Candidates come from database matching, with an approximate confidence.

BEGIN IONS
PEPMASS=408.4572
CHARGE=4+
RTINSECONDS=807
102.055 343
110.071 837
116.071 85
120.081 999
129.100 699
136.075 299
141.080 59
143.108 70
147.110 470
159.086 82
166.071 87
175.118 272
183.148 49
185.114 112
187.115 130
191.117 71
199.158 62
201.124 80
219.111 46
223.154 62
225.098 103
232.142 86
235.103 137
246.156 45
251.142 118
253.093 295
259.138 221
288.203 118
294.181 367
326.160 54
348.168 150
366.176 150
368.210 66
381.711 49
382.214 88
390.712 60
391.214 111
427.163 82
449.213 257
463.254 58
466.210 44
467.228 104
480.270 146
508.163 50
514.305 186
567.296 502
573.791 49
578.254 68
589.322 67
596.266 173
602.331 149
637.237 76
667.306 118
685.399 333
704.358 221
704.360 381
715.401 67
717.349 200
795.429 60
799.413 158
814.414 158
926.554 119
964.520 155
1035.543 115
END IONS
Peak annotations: imm E = 102.055, imm H = 110.071, imm F = 120.081, y1 = 175.118, int(AF-CO) = 191.117, int(AF) = 219.111, a2 = 225.098, y2 = 246.156, b2 = 253.093, b3-H2O = 348.168, b3 = 366.176, b4-H2O = 449.213, b4 = 467.228, y4 = 480.270, y5 = 567.296, y10-H2O++ = 573.791, b5-H2O = 578.254, b5 = 596.266, b6 = 667.306, y6 = 704.358, y8 = 964.520, y9 = 1035.543
Suggested sequence: HDLTEAFLHSHPAR
Confidence: 99%
Could also be: nothing close
Modified residues: none
Molecular formula: C72H107N23O21
Theoretical neutral mass: 1629.8012 Da
Backbone bonds with an ion: 10 of 13
Measured neutral mass: 1629.800 Da
Order taken from the database: H1-D2, F7-L8, H11-P12

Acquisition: The digest was prepared with trypsin.